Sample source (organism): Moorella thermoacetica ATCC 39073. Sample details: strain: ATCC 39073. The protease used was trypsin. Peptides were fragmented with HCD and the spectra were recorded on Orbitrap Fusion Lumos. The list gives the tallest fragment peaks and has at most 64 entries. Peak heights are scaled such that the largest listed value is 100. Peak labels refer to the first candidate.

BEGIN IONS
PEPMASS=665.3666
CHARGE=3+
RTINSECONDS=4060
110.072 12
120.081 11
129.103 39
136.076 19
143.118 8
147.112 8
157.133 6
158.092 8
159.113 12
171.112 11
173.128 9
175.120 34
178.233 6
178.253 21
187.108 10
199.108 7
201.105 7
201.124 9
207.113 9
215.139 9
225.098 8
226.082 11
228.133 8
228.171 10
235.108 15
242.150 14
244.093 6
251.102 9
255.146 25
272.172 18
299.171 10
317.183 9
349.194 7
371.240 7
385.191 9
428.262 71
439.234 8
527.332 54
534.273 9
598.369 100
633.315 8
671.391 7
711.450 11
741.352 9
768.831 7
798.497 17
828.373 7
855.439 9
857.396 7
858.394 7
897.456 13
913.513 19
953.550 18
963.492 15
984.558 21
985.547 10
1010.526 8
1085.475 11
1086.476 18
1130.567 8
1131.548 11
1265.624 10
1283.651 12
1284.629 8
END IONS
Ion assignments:
* 175.120 = y1 +R
* 272.172 = y2 +P
* 371.240 = y3 +V
* 428.262 = y4 +G
* 527.332 = y5 +V
* 598.369 = y6 +A
* 711.450 = y7 +I
* 798.497 = y8 +S
* 913.513 = y9 +D
* 984.558 = y10 +A
* 228.171 = b2 +VK
* 897.456 = b8
* 1010.526 = b9 +L
* 1283.651 = b12 +ADS
* 158.092 = y1-NH3
* 255.146 = y2-NH3
* 439.234 = b4-NH3
* 1265.624 = b12-H2O
* 633.315 = b12-H2O(2+)
* 143.118 = internal AV-CO
* 171.112 = internal AV
* 173.128 = internal SI-CO
* 201.124 = internal SI
* 215.139 = internal TL
* 226.082 = internal EN-H2O
* 228.133 = internal AVG
* 244.093 = internal EN
Call: VKPMPENTLADSIAVGVPR, 0.98
Mods: none
Elemental formula: C87H148N24O27S
Precursor error: +5.7 ppm
Explained intensity: 56%
Bond coverage: 12 of 18
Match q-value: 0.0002
Measured neutral mass: 1993.078 Da
Residues the ladder does not order: V1-K2, P3-T8